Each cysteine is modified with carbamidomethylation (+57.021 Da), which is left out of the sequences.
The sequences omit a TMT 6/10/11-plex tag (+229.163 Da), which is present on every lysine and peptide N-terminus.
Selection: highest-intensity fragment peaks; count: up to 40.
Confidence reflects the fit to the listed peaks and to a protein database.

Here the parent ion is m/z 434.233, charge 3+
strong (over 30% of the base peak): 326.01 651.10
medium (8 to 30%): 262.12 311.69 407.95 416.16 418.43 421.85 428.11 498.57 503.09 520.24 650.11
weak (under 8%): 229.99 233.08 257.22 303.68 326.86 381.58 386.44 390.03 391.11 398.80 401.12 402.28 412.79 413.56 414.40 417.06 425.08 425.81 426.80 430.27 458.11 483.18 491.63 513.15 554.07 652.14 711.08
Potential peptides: {"SVPHPYESR": "high"}
Modified residues: only the fixed ones
Molecular formula: C55[13C]4H90N15[15N]O17
Intensity explained: 65%
Organism: Mus musculus
Neutral mass: 1299.677 Da
Stretches of unproven order: S1-V2, S8-R9
Annotated peaks: 262.12 (y2), 326.01 (y5++ or b4++), 391.11 (y3), 416.16 (b2), 417.06 (b2 iso1), 428.11 (p-H2O+++), 513.15 (b3), 520.24 (b7++), 554.07 (y4), 650.11 (b4), 651.10 (y5), 652.14 (y5 iso1)

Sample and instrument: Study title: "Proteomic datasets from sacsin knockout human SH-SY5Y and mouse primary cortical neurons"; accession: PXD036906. The sample was sourced from Mus musculus. Protease for the digest: trypsin. Peptide fragmentation: CID. Fragment tolerance: 0.5 m/z.